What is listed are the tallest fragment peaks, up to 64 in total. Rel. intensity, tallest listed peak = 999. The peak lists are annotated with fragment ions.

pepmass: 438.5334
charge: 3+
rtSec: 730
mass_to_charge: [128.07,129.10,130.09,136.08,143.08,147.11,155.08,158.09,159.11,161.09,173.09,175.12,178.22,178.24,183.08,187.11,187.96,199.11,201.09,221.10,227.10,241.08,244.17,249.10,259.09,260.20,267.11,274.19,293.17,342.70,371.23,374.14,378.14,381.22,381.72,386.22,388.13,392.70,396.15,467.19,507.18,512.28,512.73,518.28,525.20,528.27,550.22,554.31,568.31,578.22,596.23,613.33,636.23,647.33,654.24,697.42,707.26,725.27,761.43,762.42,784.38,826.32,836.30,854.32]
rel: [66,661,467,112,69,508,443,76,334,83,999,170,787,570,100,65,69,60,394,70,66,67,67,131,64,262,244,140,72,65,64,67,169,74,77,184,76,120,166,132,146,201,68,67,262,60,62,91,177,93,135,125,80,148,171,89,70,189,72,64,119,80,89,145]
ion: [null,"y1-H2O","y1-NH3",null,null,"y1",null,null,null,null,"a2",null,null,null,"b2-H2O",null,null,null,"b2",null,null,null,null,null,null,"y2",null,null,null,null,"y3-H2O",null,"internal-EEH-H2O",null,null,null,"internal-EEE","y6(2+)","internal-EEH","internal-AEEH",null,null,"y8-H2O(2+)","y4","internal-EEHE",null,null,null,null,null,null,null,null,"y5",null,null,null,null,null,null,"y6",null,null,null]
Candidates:
#1 AEAEEHEEELK 0.99
Modifications: none
Backbone bonds with an ion: 6 of 10
Neutral mass: 1312.578 Da
Order taken from the database: A1-E2, A3-E5

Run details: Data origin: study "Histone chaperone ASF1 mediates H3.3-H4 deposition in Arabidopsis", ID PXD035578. Sample origin: Arabidopsis thaliana. Sample conditions: strain: Col-0; method: IP-MS, 140 min gradient, Orbitrap. The digest was prepared with trypsin. Tandem mass spectra were obtained by HCD.